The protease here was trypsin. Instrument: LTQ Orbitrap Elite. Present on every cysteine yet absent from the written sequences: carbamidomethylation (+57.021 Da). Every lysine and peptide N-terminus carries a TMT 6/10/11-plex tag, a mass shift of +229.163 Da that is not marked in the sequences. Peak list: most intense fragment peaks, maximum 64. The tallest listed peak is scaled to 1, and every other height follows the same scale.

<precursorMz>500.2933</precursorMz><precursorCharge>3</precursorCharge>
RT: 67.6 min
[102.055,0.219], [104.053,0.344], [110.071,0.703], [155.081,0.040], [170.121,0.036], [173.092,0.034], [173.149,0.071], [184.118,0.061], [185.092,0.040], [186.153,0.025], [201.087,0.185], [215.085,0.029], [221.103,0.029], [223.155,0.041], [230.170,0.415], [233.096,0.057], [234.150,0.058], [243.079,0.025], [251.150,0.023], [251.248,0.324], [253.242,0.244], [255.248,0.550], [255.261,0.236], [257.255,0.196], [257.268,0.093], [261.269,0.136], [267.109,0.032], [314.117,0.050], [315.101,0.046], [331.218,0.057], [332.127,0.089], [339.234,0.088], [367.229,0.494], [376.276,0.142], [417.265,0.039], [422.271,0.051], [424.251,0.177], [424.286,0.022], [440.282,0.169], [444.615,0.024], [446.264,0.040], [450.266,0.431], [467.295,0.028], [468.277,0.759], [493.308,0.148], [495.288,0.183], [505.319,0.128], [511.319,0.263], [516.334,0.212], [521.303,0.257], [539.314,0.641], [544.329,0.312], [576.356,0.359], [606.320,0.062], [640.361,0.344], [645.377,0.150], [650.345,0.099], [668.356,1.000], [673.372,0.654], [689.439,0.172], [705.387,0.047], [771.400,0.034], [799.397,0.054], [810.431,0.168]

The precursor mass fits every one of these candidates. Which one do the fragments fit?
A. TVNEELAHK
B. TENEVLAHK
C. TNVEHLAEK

C, peptide TNVEHLAEK. b and y ion matches: 4 for A, 2 for B and 8 for C.

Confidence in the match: 99%
Fragment assignments:
imm E 102.055
imm H 110.071
intact tag 230.170
b1 331.218
y1 376.276
a2 417.265
y2 505.319
a3 516.334
b3 544.329
y3 576.356
a4 645.377
b4 673.372
y4 689.439
b5 810.431